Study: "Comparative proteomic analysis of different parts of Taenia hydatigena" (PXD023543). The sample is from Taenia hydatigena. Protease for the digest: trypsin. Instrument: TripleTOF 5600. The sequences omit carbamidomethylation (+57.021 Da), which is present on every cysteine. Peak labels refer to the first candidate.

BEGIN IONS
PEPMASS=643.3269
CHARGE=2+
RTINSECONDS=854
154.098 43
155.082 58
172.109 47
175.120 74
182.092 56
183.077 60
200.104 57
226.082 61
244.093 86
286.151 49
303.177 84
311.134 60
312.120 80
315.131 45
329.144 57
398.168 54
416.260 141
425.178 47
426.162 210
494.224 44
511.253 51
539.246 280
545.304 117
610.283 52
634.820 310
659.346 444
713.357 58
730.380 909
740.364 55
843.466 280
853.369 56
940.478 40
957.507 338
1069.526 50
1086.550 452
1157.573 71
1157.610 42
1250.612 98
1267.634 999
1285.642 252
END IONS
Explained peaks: 175.12 y1, 303.18 y2, 416.26 y3, 545.30 y4, 659.35 y5, 730.38 y6, 843.47 y7, 957.51 y8, 1086.55 y9, 1157.57 y10, 200.10 b2, 329.14 b3, 286.15 y2-NH3, 713.36 y6-NH3, 940.48 y8-NH3, 1069.53 y9-NH3, 182.09 b2-H2O, 183.08 b2-NH3, 311.13 b3-H2O, 312.12 b3-NH3, 425.18 b4-H2O, 426.16 b4-NH3, 539.25 b5-NH3, 610.28 b6-NH3, 853.37 b8-NH3, 172.11 a2, 634.82 p-NH3++, 1285.64 p, 226.08 int EN-H2O, 244.09 int EN, 315.13 int AEN
Possible sequences:
- QAENLANELQR (confident)
Mods: none; Formula: C52H88N18O20; Mass error: -2.3 ppm; Share of listed intensity explained: 77%; Bonds covered: 10 of 10; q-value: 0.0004; Neutral mass: 1284.639 Da; Order not shown by the fragments: none